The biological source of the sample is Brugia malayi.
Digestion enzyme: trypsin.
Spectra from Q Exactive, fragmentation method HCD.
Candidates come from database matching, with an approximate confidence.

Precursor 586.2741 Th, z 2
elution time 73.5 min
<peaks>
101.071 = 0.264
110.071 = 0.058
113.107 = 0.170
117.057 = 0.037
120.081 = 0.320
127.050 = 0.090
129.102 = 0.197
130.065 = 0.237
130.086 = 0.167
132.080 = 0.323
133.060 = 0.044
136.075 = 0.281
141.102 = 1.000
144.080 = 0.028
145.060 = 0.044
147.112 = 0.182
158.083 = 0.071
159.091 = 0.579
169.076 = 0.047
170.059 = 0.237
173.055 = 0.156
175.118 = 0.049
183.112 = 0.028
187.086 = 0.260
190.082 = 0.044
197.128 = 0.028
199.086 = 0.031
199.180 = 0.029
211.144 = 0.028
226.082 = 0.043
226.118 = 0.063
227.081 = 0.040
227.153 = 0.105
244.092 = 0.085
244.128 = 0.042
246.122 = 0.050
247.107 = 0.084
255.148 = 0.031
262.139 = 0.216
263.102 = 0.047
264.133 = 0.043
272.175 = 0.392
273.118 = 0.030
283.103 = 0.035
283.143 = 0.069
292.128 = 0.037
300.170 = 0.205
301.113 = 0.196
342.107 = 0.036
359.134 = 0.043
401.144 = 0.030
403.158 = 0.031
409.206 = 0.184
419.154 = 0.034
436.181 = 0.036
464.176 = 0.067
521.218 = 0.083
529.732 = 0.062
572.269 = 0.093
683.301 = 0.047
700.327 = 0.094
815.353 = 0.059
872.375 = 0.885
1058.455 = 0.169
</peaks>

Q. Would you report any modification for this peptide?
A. No.

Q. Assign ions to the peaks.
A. 147.112: y1+; 262.139: y2+; 409.206: y3+; 572.269: y4+; 700.327: y5+; 815.353: y6+; 872.375: y7+; 1058.455: y8+; 529.732: y8++; 300.170: b2+; 129.102: y1-H2O+; 130.086: y1-NH3+; 244.128: y2-H2O+; 683.301: y5-NH3+; 521.218: y8-NH3++; 272.175: a2+; 145.060: internal-GD-CO; 173.055: internal-GD; 244.092: internal-DQ; 263.102: internal-FD; 264.133: internal-QY-CO; 292.128: internal-QY; 301.113: internal-GDQ; 359.134: internal-WGD; 464.176: internal-GDQY; 101.071: Q immonium; 120.081: F immonium; 136.075: Y immonium; 159.091: W immonium

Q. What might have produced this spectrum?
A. LWGDQYFDK [near certain, 99%]

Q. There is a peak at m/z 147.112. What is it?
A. The ion observed at m/z 147.112 is y1+. It represents the last residue (K), charge 1+.

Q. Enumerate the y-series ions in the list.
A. y1, y2, y3, y4, y5, y6, y7 and y8.